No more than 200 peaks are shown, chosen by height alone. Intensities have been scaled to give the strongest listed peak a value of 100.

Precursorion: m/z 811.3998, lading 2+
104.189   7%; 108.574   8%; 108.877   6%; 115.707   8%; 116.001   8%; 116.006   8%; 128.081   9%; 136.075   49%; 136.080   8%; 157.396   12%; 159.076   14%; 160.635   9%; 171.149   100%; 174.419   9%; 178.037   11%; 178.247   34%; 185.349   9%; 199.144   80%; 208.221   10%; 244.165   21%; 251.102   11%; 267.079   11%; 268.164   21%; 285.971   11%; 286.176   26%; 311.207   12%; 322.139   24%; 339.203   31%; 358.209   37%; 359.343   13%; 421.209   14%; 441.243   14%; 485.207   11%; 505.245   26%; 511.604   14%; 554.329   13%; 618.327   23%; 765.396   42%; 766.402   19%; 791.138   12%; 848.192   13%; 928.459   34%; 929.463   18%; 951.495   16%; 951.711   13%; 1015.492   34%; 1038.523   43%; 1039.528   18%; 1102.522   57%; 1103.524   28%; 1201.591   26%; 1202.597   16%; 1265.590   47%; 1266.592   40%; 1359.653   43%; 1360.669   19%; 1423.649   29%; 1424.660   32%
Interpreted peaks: 136.075 = imm. Y, 159.076 = int SA, 171.149 = a2, 199.144 = b2, 244.165 = y2, 251.102 = int YS, 268.164 = b3-H2O, 286.176 = b3, 322.139 = int SAY, 339.203 = b4-H2O, 358.209 = y3, 421.209 = int VSAY, 441.243 = y4-CH4SO, 505.245 = y4, 554.329 = y5-CH4SO, 618.327 = y5, 765.396 = y6, 766.402 = y6 isotope, 928.459 = y7, 929.463 = y7 isotope, 951.495 = y8-CH4SO, 1015.492 = y8, 1038.523 = y9-CH4SO, 1039.528 = y9-CH4SO isotope, 1102.522 = y9, 1103.524 = y9 isotope, 1201.591 = y10-CH4SO, 1202.597 = y10-CH4SO isotope, 1265.590 = y10, 1266.592 = y10 isotope, 1359.653 = y12-CH4SO, 1423.649 = y12, 1424.660 = y12 isotope
Assignment: VVSAYSSYFIM(+15.99)NPK
Confidence in the match: near certain
Modifications: oxidation on M11
Elemental formula: C75H112N16O22S
Calculated monoisotopic mass: 1620.7858 Da
Precursor error: -0.5 ppm
Bonds covered: 11 of 13
Termini: one end was not made by the enzyme
Order taken from the database: P13-K14

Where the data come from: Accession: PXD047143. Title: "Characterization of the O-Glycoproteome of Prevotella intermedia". This sample is of Prevotella intermedia ATCC 25611 = DSM 20706 origin. Recorded for this sample: strain: ATCC 25611. Enzyme used for proteolysis: trypsin. Acquisition was done on Orbitrap Fusion Lumos.